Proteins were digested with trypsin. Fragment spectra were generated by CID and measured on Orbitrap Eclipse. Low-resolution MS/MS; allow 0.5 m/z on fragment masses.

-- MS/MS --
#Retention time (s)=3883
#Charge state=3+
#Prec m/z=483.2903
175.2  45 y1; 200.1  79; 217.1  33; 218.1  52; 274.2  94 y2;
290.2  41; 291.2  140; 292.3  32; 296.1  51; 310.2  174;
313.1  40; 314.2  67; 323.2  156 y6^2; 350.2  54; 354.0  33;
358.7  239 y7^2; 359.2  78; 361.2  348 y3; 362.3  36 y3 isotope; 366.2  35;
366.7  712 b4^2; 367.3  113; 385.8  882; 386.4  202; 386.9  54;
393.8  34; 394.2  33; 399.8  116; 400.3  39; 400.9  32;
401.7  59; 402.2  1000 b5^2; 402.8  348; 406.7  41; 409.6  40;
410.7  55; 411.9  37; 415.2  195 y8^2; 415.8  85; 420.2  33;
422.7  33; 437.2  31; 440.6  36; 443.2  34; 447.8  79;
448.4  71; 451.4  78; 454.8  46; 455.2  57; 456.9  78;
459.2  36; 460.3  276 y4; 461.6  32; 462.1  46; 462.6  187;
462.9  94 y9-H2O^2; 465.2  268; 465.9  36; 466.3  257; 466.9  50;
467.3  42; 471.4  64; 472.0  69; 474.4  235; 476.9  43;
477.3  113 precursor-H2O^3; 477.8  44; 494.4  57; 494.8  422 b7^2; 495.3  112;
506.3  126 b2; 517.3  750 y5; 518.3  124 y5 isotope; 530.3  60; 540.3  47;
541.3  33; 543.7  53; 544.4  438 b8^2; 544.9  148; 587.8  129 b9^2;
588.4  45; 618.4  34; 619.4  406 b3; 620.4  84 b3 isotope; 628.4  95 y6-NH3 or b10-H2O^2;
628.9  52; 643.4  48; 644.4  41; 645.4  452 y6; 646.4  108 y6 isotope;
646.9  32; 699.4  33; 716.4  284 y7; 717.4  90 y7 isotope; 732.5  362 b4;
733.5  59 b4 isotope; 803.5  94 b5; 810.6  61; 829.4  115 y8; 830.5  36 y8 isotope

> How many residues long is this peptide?
It has 11 residues.

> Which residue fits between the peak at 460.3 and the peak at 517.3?
For a gap of 57.0, the match is glycine (G), with residue mass 57.0.

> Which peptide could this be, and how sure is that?
[TMTpro]-NSLLAQGVSVR, probability 0.99

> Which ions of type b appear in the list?
b2, b3, b4, b5, b7, b8 and b9.